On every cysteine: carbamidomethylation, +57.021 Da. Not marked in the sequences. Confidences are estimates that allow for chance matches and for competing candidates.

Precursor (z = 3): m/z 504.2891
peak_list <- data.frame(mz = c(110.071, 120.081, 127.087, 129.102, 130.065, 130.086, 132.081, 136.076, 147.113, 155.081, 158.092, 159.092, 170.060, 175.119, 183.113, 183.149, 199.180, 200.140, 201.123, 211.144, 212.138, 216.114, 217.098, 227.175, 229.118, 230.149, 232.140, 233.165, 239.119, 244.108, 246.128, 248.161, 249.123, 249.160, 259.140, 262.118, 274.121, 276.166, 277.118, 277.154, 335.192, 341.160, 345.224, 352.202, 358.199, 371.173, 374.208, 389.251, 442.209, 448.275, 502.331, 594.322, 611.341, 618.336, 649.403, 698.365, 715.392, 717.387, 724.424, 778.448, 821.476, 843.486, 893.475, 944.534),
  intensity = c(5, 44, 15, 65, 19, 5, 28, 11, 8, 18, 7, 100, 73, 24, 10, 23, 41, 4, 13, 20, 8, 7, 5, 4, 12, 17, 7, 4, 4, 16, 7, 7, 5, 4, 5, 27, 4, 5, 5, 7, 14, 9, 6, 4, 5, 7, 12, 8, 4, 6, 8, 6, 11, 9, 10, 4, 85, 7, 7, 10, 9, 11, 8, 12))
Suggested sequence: LIPGWTKPICIGR (0.99)
PTMs: only the fixed ones | Molecular formula: C70H115N19O16S | Mass error: -2.3 ppm | Explained intensity: 35% | Bonds covered: 9 of 12 | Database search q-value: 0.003
Peaks accounted for: y1 +R = 175.119, y2 +G = 232.140, y3 +I = 345.224, y5 +IC = 618.336, y6 +P = 715.392, y6 2+ = 358.199, y7 +K = 843.486, y8 +T = 944.534, y10 2+ +GW = 594.322, b2 +LI = 227.175, y1-NH3 = 158.092, y6-NH3 = 698.365, a2 = 199.180, int(PGW) = 341.160, int(PIC) = 371.173, int(PGWT) = 442.209, immonium W = 159.092

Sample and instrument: Proteins were subjected to digestion with trypsin. These are HCD spectra.